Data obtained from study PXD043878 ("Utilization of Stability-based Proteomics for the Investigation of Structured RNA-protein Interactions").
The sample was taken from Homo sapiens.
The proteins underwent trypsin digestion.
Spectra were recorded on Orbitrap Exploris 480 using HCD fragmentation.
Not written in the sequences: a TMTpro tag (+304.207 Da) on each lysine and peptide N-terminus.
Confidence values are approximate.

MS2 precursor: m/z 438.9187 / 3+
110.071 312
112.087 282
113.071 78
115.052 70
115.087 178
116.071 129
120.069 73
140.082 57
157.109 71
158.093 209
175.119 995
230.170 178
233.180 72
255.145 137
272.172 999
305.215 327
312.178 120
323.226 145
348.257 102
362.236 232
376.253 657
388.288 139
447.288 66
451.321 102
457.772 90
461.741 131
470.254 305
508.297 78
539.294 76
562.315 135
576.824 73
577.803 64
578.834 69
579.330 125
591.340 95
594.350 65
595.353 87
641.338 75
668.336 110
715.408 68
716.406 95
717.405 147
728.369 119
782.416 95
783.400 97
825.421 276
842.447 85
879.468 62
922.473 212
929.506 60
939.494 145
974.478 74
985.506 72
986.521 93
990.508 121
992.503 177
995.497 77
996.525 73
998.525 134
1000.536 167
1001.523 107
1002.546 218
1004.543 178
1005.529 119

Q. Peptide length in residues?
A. 9 residues in total.

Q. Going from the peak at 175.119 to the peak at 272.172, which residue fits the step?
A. Taking the difference yields 97.053, in agreement with proline (P), residue mass 97.053.

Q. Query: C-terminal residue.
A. Arginine, written R.

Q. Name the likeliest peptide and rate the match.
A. APPSTREPR
Confidence: secure, 99%

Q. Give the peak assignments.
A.
112.087 immonium R-17
157.109 y1-18
158.093 y1-17
175.119 y1
255.145 y2-17
272.172 y2
305.215 intact tag
348.257 a1
376.253 b1
457.772 b6^2
461.741 y8-17^2
470.254 y8^2
539.294 PPSTR internal
641.338 y5-17
668.336 PPSTRE internal
728.369 y6-17
825.421 y7-17
842.447 y7
922.473 y8-17
939.494 y8

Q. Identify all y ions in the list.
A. y1, y2, y7 and y8.

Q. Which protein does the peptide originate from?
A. Exosome complex component 10 (EXOSC10, Q01780), residues 2 to 10.